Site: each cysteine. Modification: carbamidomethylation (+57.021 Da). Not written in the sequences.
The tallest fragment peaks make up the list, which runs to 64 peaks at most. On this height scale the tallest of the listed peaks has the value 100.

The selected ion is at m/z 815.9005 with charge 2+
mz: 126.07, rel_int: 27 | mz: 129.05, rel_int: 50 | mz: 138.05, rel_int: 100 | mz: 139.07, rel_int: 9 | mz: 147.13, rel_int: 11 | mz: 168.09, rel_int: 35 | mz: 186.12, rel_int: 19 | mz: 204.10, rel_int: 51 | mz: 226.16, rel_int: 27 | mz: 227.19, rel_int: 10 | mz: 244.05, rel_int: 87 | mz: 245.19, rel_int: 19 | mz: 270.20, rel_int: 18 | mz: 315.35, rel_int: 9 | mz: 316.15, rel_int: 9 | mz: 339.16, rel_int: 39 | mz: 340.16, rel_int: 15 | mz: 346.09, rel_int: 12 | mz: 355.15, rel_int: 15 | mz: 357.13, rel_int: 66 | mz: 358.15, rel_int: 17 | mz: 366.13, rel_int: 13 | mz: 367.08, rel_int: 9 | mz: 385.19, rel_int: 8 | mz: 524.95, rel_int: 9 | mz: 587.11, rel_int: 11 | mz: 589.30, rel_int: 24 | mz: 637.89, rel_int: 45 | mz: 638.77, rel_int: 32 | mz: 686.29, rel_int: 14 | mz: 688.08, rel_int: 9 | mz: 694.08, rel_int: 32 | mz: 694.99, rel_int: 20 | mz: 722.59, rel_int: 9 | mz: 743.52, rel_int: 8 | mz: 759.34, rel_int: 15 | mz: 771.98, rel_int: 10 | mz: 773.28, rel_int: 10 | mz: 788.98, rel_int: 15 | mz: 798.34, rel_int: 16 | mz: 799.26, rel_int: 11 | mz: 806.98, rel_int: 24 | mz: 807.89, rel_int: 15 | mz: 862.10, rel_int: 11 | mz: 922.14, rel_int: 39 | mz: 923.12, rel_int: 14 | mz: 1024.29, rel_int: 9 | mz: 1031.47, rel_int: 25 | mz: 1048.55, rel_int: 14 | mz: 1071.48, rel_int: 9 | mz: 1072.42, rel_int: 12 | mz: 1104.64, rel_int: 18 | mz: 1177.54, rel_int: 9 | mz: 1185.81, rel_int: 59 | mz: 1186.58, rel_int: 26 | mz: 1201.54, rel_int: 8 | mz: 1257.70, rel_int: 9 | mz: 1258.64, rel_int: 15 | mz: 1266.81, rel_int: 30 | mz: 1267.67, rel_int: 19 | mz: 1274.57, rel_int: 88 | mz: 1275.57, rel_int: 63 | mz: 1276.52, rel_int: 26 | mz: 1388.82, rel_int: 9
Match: DKLPECEAVCGKPK, 0.99
PTMs: only the fixed ones; Elemental formula: C68H115N19O23S2; Mass error: +0.6 ppm; Cleavage: one end was not made by the enzyme; Residues whose order the peaks leave open: D1-L3, C6-E7, C10-P13
Ion assignments:
| m/z | ion |
|---|---|
| 147.13 | y1 |
| 589.30 | y5 |
| 688.08 | y6 |
| 759.34 | y7 |
| 1048.55 | y9 |
| 524.95 | y9^2+ |
| 1177.54 | y10 |
| 1274.57 | y11 |
| 637.89 | y11^2+ |
| 357.13 | b3 |
| 129.05 | y1-18 |
| 355.15 | y3-17 |
| 1031.47 | y9-17 |
| 339.16 | b3-18 |
| 1024.29 | b9-18 |
| 226.16 | b2-18 or y2-18 |
| 244.05 | y2 or b2 |
| 694.08 | y12^2+ or b12^2+ |
| 806.98 | parent-18^2+ |
| 358.15 | b3 isotope |
| 1275.57 | y11 isotope |

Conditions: Species sampled: Homo sapiens. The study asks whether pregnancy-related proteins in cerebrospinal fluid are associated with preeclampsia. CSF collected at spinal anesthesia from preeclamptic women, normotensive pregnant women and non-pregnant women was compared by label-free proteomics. The sample: material: cerebrospinal fluid; clinical group: non-pregnant. Enzymatic digestion was performed using trypsin. The instrument in this experiment was Orbitrap Fusion Lumos; ions were fragmented by HCD. Fragment masses are of low resolution, good to about 0.5 m/z.